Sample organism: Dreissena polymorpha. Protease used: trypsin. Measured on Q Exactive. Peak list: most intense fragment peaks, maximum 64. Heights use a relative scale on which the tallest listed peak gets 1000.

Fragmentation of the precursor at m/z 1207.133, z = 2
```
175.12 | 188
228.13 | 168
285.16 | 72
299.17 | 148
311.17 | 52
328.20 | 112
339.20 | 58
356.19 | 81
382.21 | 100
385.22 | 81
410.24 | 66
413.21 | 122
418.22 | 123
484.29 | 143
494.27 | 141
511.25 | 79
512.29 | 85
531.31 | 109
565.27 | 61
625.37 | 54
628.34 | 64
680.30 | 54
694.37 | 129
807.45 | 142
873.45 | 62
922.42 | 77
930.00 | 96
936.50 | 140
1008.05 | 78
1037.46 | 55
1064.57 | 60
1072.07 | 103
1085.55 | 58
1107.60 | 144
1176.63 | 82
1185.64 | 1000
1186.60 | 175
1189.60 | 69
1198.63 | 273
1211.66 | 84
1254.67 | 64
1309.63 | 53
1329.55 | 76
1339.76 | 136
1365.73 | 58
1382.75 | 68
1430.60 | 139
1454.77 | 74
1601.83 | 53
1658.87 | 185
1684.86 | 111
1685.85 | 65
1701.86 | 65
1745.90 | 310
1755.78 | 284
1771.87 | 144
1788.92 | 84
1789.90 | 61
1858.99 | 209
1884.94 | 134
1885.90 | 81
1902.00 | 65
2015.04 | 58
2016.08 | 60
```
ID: none found